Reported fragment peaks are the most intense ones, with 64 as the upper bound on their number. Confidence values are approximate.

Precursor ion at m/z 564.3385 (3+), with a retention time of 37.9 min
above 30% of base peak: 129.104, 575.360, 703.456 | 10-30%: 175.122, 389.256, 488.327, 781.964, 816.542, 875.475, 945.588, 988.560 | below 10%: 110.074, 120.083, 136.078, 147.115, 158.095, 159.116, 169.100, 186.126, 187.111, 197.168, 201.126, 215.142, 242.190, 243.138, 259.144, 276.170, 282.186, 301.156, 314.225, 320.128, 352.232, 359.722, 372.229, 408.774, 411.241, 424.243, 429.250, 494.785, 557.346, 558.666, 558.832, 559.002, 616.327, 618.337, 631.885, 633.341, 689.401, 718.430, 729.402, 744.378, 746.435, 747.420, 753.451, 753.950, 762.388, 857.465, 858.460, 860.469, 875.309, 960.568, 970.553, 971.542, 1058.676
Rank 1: KGKDGFLELKSVLTR
Confidence: 0.99
Modified residues: none; Error: +9.4 ppm; Intensity explained: 77%; From protein: T-cell surface protein tactile (CD96, P40200); Residues: 325-339
Ion assignments: 175.122 = y1, 276.170 = y2, 389.256 = y3, 488.327 = y4, 575.360 = y5, 703.456 = y6, 352.232 = y6(2+), 816.542 = y7, 408.774 = y7(2+), 945.588 = y8, 1058.676 = y9, 631.885 = y11(2+), 689.401 = y12(2+), 753.451 = y13(2+), 781.964 = y14(2+), 186.126 = b2, 314.225 = b3, 429.250 = b4, 633.341 = b6, 746.435 = b7, 875.475 = b8, 988.560 = b9, 494.785 = b9(2+), 558.832 = b10(2+), 158.095 = y1-NH3, 259.144 = y2-NH3, 372.229 = y3-NH3, 557.346 = y5-H2O, 169.100 = b2-NH3, 411.241 = b4-H2O, 729.402 = b7-NH3, 857.465 = b8-H2O, 970.553 = b9-H2O, 971.542 = b9-NH3, 960.568 = a9, 558.666 = prec-NH3(3+), 159.116 = int(SV-CO), 187.111 = int(SV), 215.142 = int(LT), 242.190 = int(LK), 243.138 = int(LE), 301.156 = int(GKD), 320.128 = int(DGF), 120.083 = imm F, 559.002 = prec-NH3(3+)+i

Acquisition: The specimen is from Homo sapiens. Proteolysis: trypsin. Fragmentation = HCD.